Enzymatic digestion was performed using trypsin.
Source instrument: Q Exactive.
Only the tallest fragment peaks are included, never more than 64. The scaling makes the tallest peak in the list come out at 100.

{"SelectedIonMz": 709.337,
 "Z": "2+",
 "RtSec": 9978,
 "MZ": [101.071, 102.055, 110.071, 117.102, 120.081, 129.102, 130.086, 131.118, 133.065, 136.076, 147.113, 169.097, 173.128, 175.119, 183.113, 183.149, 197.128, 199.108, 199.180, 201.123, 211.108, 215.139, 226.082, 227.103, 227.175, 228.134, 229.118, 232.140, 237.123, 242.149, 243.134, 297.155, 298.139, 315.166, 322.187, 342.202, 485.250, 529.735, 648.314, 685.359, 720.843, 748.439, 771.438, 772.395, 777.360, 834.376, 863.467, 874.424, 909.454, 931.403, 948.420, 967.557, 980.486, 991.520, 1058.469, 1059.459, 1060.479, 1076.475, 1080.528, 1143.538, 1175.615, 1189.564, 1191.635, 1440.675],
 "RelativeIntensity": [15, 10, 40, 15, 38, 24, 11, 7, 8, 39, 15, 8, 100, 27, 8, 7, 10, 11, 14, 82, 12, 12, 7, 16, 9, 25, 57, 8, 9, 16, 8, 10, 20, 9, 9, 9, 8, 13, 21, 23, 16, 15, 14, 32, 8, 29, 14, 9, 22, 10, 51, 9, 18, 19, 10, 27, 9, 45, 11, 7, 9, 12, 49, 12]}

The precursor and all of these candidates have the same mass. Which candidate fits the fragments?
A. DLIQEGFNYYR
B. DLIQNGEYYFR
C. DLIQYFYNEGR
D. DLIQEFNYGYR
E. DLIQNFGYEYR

(B)
Ion types: b and y; matched: 6 for A, 11 for B, 7 for C, 6 for D and 7 for E.

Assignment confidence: 0.90
Interpreted peaks: 101.07 = Q immonium | 102.06 = E immonium | 120.08 = F immonium | 136.08 = Y immonium | 175.12 = y1 | 199.18 = LI-CO internal | 201.12 = a2 | 211.11 = b2-H2O | 227.18 = LI internal | 229.12 = b2 | 242.15 = IQ internal | 322.19 = y2 | 342.20 = b3 | 485.25 = y3 | 529.74 = y8-H2O²⁺ | 648.31 = y4 | 777.36 = y5 | 834.38 = y6 | 948.42 = y7 | 1058.47 = y8-H2O | 1059.46 = y8-NH3 | 1076.48 = y8 | 1189.56 = y9
Likely also present: SLIDSLHEQGSLLPEAYAHSPQVEGR/4 at m/z 709.11, with 232.14 = y2 | 685.36 = y6 | 772.40 = y7 | 909.45 = y8 | 980.49 = y9 | 1080.53 = b10 | 1440.68 = y13